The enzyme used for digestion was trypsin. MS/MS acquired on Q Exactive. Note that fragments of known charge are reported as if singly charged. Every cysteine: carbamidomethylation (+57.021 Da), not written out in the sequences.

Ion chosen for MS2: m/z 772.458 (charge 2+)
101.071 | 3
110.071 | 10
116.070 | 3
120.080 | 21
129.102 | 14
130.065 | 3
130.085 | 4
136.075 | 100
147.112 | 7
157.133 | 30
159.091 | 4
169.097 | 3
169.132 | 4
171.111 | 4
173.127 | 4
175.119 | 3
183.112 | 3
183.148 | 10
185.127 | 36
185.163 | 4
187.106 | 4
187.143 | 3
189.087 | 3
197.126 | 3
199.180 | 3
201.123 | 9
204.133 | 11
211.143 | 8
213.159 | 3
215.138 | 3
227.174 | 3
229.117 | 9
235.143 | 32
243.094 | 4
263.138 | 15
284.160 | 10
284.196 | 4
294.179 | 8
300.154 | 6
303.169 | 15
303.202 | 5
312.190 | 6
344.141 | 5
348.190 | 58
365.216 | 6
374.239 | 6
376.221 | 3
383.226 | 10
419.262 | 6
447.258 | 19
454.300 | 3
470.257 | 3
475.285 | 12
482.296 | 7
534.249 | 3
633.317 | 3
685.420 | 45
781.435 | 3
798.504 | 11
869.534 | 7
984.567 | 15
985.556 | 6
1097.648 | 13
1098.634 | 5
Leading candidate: AIYVIDALPLTAVGK
Match confidence: 99%
Runners-up: none close
Theoretical neutral mass: 1542.9021 Da
Explained intensity: 79%
Backbone bonds with an ion: 12 of 14
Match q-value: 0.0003
Measured neutral mass: 1542.901 Da
Residues whose order the peaks leave open: A1-I2, P9-L10
Peak annotations: 129.102 = y(1)-H2O; 130.085 = y(1)-NH3; 136.075 = imm(Y); 147.112 = y(1); 157.133 = a(2); 171.111 = internal-AV; 183.148 = internal-LP-CO; 185.127 = b(2); 185.163 = internal-VI-CO; 187.106 = y(2)-NH3; 187.143 = internal-LT-CO; 197.126 = internal-LT-H2O; 201.123 = internal-ID-CO; 204.133 = y(2); 211.143 = internal-LP; 213.159 = internal-VI; 215.138 = internal-LT; 229.117 = internal-ID; 235.143 = internal-YV-CO; 263.138 = internal-YV; 294.179 = internal-PLT-H2O; 300.154 = internal-IDA; 303.202 = y(3); 312.190 = internal-PLT; 348.190 = b(3); 374.239 = y(4); 376.221 = internal-IYV; 383.226 = internal-PLTA; 419.262 = a(4); 447.258 = b(4); 475.285 = y(5); 482.296 = internal-PLTAV; 685.420 = y(7); 798.504 = y(8); 869.534 = y(9); 984.567 = y(10); 1097.648 = y(11)